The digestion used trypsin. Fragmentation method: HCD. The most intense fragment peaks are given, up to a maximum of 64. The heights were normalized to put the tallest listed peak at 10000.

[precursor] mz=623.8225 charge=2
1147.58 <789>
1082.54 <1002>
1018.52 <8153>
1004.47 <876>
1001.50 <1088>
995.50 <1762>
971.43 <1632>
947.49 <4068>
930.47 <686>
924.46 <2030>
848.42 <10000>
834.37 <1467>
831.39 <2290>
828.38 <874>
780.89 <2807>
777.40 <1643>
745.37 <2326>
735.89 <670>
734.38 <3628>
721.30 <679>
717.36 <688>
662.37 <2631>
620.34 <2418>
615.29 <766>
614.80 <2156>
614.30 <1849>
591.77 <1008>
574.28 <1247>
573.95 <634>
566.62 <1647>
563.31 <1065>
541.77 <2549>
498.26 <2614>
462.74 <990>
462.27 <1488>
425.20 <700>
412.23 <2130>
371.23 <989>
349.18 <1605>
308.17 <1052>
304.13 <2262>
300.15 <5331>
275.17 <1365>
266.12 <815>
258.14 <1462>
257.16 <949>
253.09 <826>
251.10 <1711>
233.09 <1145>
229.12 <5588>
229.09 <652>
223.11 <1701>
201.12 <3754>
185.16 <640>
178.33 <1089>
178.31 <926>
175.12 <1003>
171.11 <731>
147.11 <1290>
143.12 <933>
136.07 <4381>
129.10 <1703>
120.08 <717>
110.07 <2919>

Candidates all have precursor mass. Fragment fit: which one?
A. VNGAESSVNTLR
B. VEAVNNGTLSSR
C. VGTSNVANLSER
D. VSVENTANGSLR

B
Match counts for b and y ions: 3 for A, 13 for B, 4 for C and 3 for D.

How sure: 0.99
Fragment matches:
int(AV-CO) 143.12
int(AV) 171.11
y1 175.12
a2 201.12
int(NN) 229.09
b2 229.12
b3 300.15
y3 349.18
y4 462.27
y5 563.31
y11^2 574.28
y6 620.34
y7 734.38
y8-NH3 831.39
y8 848.42
y9-NH3 930.47
y9 947.49
y10-NH3 1001.50
y10 1018.52
y11 1147.58